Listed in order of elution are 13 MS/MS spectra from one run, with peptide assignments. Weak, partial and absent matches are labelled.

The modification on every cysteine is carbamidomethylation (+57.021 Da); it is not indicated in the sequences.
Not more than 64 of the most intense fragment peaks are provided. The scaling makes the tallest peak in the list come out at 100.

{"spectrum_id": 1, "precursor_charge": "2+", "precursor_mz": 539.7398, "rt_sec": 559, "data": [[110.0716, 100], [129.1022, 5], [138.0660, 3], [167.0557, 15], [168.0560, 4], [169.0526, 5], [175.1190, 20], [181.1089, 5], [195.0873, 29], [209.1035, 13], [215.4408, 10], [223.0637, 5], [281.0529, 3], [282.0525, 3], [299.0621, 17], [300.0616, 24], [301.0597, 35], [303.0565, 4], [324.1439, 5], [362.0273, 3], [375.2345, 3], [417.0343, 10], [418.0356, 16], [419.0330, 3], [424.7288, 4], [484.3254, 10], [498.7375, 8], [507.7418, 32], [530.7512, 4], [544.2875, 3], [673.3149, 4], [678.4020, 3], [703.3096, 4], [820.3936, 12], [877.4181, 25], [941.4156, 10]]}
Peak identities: 175.1190 = y1 | 941.4156 = y8 | 195.0873 = b2 | 544.2875 = y5-CH4SO | 820.3936 = y7-CH4SO | 877.4181 = y8-CH4SO | 324.1439 = b3-H2O | 507.7418 = p-CH4SO++ | 110.0716 = imm(H)
Suggested sequence: HGFEAM(+15.99)NTR (55%) or something unlisted (45%)

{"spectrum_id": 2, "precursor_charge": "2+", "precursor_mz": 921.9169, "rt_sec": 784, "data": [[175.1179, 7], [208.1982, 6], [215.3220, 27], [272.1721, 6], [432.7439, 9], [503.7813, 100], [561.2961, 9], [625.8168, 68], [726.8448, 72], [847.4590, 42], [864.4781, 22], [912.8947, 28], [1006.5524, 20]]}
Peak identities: 175.1179 = y1 | 272.1721 = y2 | 864.4781 = y9 | 432.7439 = y9++ | 1006.5524 = y11 | 503.7813 = y11++ | 561.2961 = y12++ | 625.8168 = y13++ | 726.8448 = y15++ | 847.4590 = y9-NH3
Suggested sequence: STSDSDEDAAPAGGGPRPR (90%)
Protein: UDP-glucose 6-dehydrogenase (udgA, Q0RDT9)

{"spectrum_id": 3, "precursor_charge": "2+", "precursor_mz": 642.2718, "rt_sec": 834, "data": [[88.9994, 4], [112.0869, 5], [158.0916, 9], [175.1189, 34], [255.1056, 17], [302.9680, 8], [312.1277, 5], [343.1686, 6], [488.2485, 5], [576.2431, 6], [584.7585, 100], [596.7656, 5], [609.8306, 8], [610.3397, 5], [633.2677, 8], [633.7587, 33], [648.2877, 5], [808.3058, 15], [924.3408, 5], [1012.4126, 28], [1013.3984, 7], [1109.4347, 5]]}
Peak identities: 175.1189 = y1 | 488.2485 = y6 | 648.2877 = y7 | 808.3058 = y8 | 1012.4126 = y10 | 584.7585 = y11++ | 924.3408 = b8 | 1109.4347 = b11 | 158.0916 = y1-NH3 | 343.1686 = y4-NH3 | 576.2431 = y11-NH3++ | 255.1056 = b2-NH3 | 312.1277 = b3-NH3 | 633.2677 = p-H2O++ | 633.7587 = p-NH3++ | 112.0869 = imm(R-NH3)
Suggested sequence: DRGFCCGAGGAR (99%)
Protein: 4Fe-4S ferredoxin-type domain-containing protein (FRAAL6636, Q0RBC7)

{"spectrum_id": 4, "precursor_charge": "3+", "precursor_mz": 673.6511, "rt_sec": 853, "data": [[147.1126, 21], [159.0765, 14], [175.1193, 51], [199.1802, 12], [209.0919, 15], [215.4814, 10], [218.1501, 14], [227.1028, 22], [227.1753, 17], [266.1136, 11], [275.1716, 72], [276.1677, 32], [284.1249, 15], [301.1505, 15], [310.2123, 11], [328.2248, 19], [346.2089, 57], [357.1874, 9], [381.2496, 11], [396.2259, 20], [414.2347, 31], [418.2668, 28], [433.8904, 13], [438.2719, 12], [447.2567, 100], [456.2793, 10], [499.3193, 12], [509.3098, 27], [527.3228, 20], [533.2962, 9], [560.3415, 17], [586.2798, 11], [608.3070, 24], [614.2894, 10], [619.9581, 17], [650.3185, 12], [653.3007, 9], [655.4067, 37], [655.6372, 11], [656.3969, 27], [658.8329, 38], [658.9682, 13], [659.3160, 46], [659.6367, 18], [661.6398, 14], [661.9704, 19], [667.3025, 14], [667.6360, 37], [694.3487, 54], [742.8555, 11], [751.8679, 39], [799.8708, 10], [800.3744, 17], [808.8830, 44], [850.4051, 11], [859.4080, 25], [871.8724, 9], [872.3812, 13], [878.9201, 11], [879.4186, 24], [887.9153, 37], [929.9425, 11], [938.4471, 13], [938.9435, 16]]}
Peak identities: nothing assigned
Suggested sequence: no confident match

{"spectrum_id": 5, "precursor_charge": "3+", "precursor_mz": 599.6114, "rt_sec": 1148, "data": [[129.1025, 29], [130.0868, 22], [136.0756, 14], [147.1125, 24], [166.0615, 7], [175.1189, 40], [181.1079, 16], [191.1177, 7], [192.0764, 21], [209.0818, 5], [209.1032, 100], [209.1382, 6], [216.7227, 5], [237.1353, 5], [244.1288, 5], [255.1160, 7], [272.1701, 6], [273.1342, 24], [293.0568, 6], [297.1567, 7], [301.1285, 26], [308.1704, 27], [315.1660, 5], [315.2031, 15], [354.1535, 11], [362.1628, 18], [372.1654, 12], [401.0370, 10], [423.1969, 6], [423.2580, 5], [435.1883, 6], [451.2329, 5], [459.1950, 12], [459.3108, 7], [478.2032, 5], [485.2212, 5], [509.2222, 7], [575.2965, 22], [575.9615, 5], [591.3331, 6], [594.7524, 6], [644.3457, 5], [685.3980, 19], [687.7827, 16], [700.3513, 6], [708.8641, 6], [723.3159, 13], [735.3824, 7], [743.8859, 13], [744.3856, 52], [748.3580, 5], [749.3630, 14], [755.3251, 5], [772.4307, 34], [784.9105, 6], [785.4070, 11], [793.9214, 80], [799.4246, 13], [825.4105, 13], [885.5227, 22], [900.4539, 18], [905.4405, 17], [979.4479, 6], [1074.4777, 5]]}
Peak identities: nothing assigned
Suggested sequence: unassigned

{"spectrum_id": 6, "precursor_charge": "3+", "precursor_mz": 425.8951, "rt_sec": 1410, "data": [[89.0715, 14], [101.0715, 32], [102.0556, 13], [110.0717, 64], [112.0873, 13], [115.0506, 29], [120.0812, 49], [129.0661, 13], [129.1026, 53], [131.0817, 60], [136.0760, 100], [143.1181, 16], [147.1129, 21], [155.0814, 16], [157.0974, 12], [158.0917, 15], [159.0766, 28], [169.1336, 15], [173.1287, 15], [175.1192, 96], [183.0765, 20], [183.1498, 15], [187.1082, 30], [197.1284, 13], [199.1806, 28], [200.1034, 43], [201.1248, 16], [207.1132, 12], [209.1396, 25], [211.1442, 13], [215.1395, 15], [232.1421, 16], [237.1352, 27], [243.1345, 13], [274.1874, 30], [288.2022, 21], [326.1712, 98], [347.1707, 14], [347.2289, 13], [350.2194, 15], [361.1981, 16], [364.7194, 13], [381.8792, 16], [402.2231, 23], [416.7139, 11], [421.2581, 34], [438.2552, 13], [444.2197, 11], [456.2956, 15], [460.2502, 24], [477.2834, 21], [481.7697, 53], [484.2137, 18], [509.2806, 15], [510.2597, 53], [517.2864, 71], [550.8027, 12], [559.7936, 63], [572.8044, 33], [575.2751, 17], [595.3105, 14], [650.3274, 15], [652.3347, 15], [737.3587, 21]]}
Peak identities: 175.1192 = y1 | 364.7194 = y5++ | 438.2552 = y6++ | 481.7697 = y7++ | 517.2864 = y8++ | 115.0506 = b2 | 158.0917 = y1-NH3 | 572.8044 = y9-NH3++ | 101.0715 = imm(Q) | 110.0717 = imm(H) | 112.0873 = imm(R-NH3) | 120.0812 = imm(F)
Suggested sequence: GGQASFFLHRR (95%)
Protein: HTH-type transcriptional regulator (FRAAL1491, Q0RQM7)
Likely interfering peptide: HVIAYDDGEVR/3 at m/z 425.21, with 237.1352 = b2 | 274.1874 = y2 | 350.2194 = b3 | 421.2581 = b4 | 460.2502 = y4 | 575.2751 = y5

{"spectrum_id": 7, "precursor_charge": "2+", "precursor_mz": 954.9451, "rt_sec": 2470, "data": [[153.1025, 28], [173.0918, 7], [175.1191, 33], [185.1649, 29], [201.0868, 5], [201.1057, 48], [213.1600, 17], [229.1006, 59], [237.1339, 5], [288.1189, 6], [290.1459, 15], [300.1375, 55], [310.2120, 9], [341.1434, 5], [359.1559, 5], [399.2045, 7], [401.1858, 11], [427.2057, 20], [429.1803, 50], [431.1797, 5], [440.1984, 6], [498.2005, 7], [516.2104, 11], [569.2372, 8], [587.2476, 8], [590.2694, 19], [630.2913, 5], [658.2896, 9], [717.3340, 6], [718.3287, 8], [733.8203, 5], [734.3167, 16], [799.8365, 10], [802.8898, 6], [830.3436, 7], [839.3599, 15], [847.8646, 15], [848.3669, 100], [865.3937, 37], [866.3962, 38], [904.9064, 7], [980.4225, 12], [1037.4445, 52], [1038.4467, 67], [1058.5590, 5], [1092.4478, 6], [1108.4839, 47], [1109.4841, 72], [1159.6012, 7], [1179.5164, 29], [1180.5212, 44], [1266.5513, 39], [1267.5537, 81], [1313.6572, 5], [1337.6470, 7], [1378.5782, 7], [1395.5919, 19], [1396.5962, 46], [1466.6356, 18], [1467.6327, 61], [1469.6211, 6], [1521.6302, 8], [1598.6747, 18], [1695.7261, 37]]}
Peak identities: nothing assigned
Suggested sequence: unassigned

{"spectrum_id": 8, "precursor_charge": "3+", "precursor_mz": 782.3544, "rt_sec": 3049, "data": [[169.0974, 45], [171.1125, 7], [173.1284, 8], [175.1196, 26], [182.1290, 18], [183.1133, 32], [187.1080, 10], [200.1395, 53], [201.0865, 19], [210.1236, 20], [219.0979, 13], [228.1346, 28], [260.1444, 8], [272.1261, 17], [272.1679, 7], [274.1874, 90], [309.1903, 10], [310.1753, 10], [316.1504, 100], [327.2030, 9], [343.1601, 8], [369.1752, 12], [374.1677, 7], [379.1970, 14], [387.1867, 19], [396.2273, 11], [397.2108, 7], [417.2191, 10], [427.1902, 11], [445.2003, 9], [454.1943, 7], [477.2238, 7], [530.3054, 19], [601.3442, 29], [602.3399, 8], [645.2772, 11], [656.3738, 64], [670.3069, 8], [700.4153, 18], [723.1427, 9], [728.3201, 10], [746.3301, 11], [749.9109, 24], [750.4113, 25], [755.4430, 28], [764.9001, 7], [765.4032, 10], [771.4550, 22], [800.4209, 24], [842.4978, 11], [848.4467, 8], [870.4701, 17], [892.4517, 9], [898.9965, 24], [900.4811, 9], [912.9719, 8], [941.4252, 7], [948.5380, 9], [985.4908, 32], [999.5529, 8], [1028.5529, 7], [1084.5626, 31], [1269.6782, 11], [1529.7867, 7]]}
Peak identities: nothing assigned
Suggested sequence: no reliable match

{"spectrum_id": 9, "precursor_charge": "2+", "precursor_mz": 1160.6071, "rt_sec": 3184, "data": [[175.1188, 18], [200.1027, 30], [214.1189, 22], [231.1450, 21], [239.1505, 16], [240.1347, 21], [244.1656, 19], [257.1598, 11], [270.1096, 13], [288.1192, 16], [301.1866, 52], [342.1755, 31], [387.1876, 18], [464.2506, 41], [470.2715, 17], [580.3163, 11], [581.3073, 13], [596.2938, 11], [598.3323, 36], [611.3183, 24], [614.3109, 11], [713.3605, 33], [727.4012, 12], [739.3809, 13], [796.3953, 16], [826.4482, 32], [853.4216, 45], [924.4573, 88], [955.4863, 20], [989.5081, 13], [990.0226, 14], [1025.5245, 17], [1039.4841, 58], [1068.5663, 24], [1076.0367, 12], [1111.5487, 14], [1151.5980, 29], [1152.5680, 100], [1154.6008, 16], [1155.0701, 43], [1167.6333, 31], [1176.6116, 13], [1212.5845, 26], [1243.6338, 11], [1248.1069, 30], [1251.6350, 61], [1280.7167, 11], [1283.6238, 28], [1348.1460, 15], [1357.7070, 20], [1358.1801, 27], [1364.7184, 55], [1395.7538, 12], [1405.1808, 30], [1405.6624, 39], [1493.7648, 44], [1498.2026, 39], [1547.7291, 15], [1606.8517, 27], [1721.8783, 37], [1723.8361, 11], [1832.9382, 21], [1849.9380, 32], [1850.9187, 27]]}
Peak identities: nothing assigned
Suggested sequence: no peptide assigned

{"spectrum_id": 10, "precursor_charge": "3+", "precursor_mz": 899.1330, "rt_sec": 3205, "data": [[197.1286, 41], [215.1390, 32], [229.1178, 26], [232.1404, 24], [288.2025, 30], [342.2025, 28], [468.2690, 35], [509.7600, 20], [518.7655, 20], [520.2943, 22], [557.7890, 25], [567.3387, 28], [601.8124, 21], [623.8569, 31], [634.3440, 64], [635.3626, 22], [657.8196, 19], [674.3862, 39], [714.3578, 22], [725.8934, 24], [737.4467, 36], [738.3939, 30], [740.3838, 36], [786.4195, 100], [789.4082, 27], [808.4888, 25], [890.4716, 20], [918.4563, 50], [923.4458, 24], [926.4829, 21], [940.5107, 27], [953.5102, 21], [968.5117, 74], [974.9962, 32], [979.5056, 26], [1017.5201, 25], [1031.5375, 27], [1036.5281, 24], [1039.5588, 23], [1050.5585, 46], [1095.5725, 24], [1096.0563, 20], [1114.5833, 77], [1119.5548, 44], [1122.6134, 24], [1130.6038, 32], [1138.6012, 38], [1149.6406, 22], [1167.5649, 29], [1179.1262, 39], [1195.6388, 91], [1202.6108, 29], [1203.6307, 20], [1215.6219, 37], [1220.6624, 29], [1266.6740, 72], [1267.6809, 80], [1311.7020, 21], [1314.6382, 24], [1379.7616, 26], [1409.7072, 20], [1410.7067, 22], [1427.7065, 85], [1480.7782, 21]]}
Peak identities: nothing assigned
Suggested sequence: no reliable match

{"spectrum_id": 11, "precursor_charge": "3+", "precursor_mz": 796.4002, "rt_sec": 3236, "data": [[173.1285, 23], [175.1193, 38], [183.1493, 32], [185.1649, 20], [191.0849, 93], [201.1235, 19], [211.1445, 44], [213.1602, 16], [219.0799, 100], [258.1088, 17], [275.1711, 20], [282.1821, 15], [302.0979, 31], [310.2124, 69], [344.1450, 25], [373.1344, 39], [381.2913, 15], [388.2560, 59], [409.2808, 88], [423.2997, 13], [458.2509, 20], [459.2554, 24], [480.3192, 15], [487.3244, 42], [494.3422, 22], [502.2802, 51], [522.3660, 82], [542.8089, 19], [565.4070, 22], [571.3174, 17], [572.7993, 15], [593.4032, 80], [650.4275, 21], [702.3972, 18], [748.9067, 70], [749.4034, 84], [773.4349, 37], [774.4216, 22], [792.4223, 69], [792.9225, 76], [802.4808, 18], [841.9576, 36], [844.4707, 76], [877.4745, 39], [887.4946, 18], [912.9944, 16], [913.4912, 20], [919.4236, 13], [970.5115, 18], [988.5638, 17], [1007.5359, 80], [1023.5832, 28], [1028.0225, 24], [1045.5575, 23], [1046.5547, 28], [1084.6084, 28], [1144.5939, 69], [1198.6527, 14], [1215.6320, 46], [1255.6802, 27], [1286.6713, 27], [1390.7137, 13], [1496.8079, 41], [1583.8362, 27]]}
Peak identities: nothing assigned
Suggested sequence: not identified

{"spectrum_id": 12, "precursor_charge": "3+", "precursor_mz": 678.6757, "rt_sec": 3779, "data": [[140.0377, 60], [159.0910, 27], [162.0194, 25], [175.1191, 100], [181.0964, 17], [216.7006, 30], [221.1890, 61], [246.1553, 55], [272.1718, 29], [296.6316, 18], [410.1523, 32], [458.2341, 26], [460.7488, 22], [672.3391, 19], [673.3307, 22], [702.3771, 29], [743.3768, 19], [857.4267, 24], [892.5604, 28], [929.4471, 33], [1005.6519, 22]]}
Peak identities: nothing assigned
Suggested sequence: no confident match

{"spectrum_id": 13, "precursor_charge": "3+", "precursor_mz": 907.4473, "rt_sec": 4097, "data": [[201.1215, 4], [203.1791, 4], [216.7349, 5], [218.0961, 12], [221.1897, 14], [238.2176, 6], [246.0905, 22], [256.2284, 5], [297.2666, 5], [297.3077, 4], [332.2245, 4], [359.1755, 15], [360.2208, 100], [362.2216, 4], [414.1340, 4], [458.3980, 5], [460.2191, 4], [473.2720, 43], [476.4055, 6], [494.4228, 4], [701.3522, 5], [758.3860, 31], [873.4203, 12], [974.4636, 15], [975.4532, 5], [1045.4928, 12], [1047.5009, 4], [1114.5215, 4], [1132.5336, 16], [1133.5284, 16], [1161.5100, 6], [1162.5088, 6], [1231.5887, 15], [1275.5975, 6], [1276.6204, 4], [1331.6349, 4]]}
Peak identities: nothing assigned
Suggested sequence: unidentified
Part of the spectrum fits: NMITGAAQMDGAILVVSATDGPMPQTK/3 at m/z 906.45, with 246.0905 = b2 | 359.1755 = b3 | 460.2191 = b4 | 473.2720 = y4 | 758.3860 = y7 | 974.4636 = y9 | 1045.4928 = y10 | 1132.5336 = y11 | 1161.5100 = b12

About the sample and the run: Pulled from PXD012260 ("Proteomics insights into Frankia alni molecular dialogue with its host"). Sample from Frankia alni ACN14a. Sample conditions: strain: ACN14a. Digestion: trypsin. Instrument for these spectra: Q Exactive.